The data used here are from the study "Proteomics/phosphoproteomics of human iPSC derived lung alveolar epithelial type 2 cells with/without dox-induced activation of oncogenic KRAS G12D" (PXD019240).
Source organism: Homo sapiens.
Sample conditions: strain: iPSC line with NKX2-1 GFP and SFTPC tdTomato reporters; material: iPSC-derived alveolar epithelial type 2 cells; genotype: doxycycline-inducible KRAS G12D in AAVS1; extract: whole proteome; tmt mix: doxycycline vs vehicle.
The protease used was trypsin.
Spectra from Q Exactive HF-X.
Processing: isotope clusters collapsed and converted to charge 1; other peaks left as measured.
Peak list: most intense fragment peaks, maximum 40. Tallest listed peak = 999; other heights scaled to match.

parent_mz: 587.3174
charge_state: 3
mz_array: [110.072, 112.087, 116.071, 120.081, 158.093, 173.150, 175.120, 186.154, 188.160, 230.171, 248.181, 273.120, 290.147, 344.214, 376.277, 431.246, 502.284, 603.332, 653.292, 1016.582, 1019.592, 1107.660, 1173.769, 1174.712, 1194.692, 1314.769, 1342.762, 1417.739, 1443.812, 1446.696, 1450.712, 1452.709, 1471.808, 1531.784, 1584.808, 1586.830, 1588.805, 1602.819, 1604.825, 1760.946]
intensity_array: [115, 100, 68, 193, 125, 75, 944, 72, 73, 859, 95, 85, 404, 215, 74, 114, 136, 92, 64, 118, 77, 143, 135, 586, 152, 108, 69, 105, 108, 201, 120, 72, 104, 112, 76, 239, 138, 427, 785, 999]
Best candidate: [+229.1629]-NSATFK[+229.1629]SFEDR
Confidence: almost certain, 99%
Modified residues: a TMT 6/10/11-plex tag on the N-terminus and a TMT 6/10/11-plex tag on K6
Formula: C72[13C]8H124N18[15N]2O24
Calculated monoisotopic mass: 1758.9306 Da
Error: -0.2 ppm
Matched intensity: 41%
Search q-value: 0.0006
Species: Homo sapiens
Neutral mass: 1758.930 Da
Order taken from the database: F5-K6, F8-E9
Fragment matches: imm(R-NH3) = 112.087, imm(F) = 120.081, y1-NH3+ = 158.093, y1+ = 175.120, cleaved tag = 230.171, y2-NH3+ = 273.120, y2+ = 290.147, b1+ = 344.214, b2+ = 431.246, b3+ = 502.284, b4+ = 603.332, y5+ = 653.292, b6+ = 1107.660, b7+ = 1194.692